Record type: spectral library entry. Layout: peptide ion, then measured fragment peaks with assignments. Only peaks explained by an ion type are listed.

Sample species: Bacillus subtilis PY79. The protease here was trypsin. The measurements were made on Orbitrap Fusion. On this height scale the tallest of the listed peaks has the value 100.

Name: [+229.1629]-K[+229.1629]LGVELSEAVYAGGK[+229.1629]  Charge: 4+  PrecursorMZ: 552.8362
102.055 1 imm(E)
136.076 25 imm(Y)
207.113 4 internal YA-CO
230.171 10 cleaved tag
235.108 2 internal YA
376.277 7 y1
433.298 10 y2
490.320 42 y3
561.357 21 y4
587.430 2 b1
724.422 11 y5
757.535 2 b3
828.611 3 a4
856.605 6 b4
957.656 4 a5
985.648 29 b5
1070.736 3 a6
1098.732 24 b6
1157.769 3 a7
1167.760 19 b7-H2O
1185.767 30 b7
1286.812 18 a8
1296.797 21 b8-H2O
1314.807 100 b8
1357.844 6 a9
1367.834 5 b9-H2O
1385.845 96 b9
1456.918 3 a10
1484.914 12 b10
Assignment confidence: high, 99%

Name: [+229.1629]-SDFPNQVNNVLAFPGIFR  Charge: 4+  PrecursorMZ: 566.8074
101.071 3 imm(Q)
120.081 18 imm(F)
175.119 2 y1
230.171 30 cleaved tag
317.204 1 b1
322.188 3 y2
340.162 4 internal PNQ
432.230 44 b2
551.305 12 a3
561.290 2 b3-H2O
579.299 100 b3
589.348 5 y5
676.352 6 b4
762.402 4 a5
790.396 22 b5
890.461 3 a6
901.428 5 b6-NH3
918.454 7 b6
920.537 2 y8
Assignment confidence: high, 99%

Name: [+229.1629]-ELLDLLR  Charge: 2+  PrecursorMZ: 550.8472
112.087 1 imm(R-NH3)
158.092 4 y1-NH3
175.119 24 y1
199.181 3 internal LL-CO
227.176 2 internal LL
229.119 1 internal LD
230.170 15 cleaved tag
271.177 4 y2-NH3
288.203 2 y2
331.218 5 a1
342.203 4 internal LLD
359.214 11 b1
384.261 2 y3-NH3
401.288 32 y3
444.302 3 a2
472.298 12 b2
499.289 2 y4-NH3
516.316 2 y4
541.844 1 precursor-H2O++
557.388 1 a3
585.383 9 b3
629.400 3 y5
700.410 79 b4
742.484 11 y6
785.499 3 a5
813.495 23 b5
1100.690 100 precursor
Assignment confidence: fairly high, 90%

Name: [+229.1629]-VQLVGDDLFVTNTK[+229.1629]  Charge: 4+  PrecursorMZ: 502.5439
120.081 35 imm(F)
173.056 3 internal GD
201.124 7 internal VT
216.098 4 internal TN
219.150 6 internal FV-CO
229.119 3 internal DL
230.171 26 cleaved tag
231.062 2 internal DD
233.165 2 internal LF-CO
247.145 2 internal FV
261.160 3 internal LF
288.083 17 internal GDD
301.244 5 a1
329.239 21 b1
344.146 2 internal DDL
376.187 3 internal DLF
376.277 39 y1
387.152 4 internal VGDD
401.168 4 internal GDDL
429.303 9 a2
457.298 100 b2
477.325 23 y2
542.388 17 a3
553.356 2 b3-NH3
570.383 77 b3
573.357 10 y3-H2O
574.342 8 y3-NH3
591.368 24 y3
669.451 15 b4
674.405 12 y4-H2O
675.391 15 y4-NH3
692.415 38 y4
726.473 2 b5
773.473 6 y5-H2O
774.460 8 y5-NH3
791.484 17 y5
841.499 4 b6
920.542 3 y6-H2O
921.530 4 y6-NH3
938.551 7 y6
956.526 43 b7
1041.615 2 a8
1069.609 15 b8
1216.678 3 b9
Assignment confidence: high, 99%

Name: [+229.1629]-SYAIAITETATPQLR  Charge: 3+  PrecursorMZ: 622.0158
101.071 3 imm(Q)
102.055 3 imm(E)
136.076 18 imm(Y)
175.119 10 y1
203.103 5 internal TE-CO
213.087 4 internal TE-H2O
226.119 9 internal PQ
230.171 24 cleaved tag
231.098 5 internal TE
288.204 3 y2
317.203 5 b1
339.204 4 internal PQL
416.262 2 y3
452.273 3 a2
480.267 16 b2
496.289 13 y4-NH3
513.316 32 y4
523.309 8 a3
551.304 75 b3
614.364 19 y5
636.394 12 a4
664.389 89 b4
667.391 5 y6-H2O
685.402 26 y6
707.430 5 a5
735.426 100 b5
768.438 5 y7-H2O
786.449 33 y7
820.515 2 a6
848.510 16 b6
897.481 9 y8-H2O
915.491 19 y8
931.545 7 b7-H2O
949.559 7 b7
998.529 12 y9-H2O
1016.540 24 y9
1111.613 2 y10-H2O
1129.622 3 y10
Assignment confidence: high, 99%